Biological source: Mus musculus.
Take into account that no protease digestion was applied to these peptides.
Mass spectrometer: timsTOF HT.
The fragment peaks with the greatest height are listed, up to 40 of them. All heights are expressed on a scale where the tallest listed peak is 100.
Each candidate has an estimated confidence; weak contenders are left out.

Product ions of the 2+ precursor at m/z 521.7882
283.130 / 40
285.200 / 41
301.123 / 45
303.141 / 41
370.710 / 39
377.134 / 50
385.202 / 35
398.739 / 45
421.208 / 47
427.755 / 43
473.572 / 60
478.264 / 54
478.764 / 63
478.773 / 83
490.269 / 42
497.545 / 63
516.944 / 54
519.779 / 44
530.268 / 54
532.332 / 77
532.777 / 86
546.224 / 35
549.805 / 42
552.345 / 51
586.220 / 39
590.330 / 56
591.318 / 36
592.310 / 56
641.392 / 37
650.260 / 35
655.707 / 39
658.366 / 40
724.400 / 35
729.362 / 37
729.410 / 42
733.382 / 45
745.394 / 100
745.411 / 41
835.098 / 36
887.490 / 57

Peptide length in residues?
It has 9 residues.

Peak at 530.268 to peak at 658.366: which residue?
The observed gap, 128.098, agrees with the residue mass of lysine (K), 128.095.

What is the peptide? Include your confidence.
  SPLSKNLFH (confidence 0.99)

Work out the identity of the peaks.
745.394 y6
478.764 y8++ M+1
887.490 b8
478.264 y8++
530.268 y4
303.141 y2
658.366 y5
370.710 b7++
385.202 b4

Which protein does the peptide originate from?
Carboxylesterase 1F (Ces1f, Q91WU0), residues 233 to 241.

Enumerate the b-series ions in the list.
b4, b7 and b8.